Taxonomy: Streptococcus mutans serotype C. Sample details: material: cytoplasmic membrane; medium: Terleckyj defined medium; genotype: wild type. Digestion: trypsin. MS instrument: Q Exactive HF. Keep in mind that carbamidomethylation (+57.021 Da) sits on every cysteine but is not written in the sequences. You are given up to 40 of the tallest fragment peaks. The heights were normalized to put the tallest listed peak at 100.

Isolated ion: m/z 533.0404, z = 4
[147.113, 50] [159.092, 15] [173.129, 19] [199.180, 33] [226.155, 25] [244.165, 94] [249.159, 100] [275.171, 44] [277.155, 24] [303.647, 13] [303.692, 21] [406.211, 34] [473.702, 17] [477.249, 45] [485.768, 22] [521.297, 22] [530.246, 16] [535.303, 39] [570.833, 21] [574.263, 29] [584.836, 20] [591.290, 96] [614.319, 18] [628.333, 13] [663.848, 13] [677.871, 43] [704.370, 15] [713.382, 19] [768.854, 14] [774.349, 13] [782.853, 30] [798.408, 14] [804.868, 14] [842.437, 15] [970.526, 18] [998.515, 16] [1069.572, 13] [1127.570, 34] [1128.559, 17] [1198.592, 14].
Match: VKETDRIQVVADALNAMGAK, probability 0.99
Formula: C90H157N27O30S
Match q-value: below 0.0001
Protein's organism: Streptococcus mutans
Measured neutral mass: 2128.132 Da
Fragment annotation:
  147.113 y1
  275.171 y3
  406.211 y4
  477.249 y5
  485.768 b8++
  535.303 b9++
  574.263 y6-NH3
  584.836 b10++
  591.290 y6
  677.871 b12++
  704.370 y7
  713.382 b13++
  970.526 b8